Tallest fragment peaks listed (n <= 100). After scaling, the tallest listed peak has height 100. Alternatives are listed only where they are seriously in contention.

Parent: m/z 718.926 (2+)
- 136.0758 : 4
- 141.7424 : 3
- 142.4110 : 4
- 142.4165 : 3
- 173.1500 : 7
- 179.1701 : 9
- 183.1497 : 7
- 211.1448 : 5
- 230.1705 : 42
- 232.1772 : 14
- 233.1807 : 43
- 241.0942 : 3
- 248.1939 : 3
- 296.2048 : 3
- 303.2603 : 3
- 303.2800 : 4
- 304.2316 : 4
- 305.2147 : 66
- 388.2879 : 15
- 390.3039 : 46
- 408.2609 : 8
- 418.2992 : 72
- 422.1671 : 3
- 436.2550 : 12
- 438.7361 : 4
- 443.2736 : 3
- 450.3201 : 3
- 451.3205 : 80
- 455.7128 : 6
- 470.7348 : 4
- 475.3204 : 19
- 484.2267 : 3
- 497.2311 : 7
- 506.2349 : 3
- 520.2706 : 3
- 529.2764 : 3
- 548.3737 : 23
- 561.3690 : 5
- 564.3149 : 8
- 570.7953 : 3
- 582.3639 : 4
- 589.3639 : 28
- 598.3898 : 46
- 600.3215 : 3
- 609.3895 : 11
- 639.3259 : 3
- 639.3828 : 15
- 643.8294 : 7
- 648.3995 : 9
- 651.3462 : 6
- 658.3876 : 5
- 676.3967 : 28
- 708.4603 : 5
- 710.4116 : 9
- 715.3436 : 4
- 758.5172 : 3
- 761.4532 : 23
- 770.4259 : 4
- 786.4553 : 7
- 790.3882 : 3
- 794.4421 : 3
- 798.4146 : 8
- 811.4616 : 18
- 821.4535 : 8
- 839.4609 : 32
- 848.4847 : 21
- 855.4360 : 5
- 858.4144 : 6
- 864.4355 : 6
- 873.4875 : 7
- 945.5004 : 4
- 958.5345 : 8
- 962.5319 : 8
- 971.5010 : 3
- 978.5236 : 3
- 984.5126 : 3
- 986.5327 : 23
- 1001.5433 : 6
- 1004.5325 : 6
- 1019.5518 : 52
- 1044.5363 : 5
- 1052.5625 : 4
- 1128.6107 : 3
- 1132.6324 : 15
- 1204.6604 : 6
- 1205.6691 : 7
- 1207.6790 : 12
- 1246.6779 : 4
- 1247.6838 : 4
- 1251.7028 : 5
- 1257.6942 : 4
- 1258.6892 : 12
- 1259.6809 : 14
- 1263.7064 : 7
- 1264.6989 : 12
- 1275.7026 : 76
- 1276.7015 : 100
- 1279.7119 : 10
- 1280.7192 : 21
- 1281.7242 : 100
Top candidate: [+304.2071]-IGNSYFK[+304.2071]
Reliability: 0.99
Other contenders: -
PTMs: a TMTpro tag on the N-terminus and a TMTpro tag on K7; Monoisotopic mass: 1435.8320 Da; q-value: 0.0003; Protein match: Stress-induced-phosphoprotein 1 (STIP1, P31948); Species: Homo sapiens; Order taken from the database: none
Interpreted peaks: 451.3205 -> y(1); 418.2992 -> b(1); 305.2147 -> cleaved tag; 1019.5518 -> y(6); 598.3898 -> y(2); 390.3039 -> a(1); 839.4609 -> b(5); 589.3639 -> b(3); 676.3967 -> b(4); 986.5327 -> b(6); 761.4532 -> y(3); 848.4847 -> y(4); 475.3204 -> b(2); 811.4616 -> a(5); 710.4116 -> precursor-NH3 2+; 648.3995 -> a(4); 821.4535 -> b(5)-H2O; 958.5345 -> a(6); 962.5319 -> y(5); 1001.5433 -> y(6)-H2O; 561.3690 -> a(3); 658.3876 -> b(4)-H2O; 136.0758 -> Imm-Y; 945.5004 -> y(5)-NH3; 422.1671 -> internal GNSY
Probable co-eluting peptide: [+304.2071]-MQSFGMK[+304.2071] [z=2] - 564.3149 -> b(2); 582.3639 -> y(2); 639.3828 -> y(3); 651.3462 -> b(3); 786.4553 -> y(4); 798.4146 -> b(4); 855.4360 -> b(5); 873.4875 -> y(5)

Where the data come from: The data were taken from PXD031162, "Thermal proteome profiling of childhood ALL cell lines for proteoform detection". The sample material stems from Homo sapiens. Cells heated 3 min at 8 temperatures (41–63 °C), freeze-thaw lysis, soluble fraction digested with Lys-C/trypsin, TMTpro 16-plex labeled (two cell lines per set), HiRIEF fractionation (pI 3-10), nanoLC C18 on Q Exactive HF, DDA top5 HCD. Peptides were produced with trypsin as the protease. The peptide ions were fragmented by HCD; the mass spectrometer was Q Exactive HF.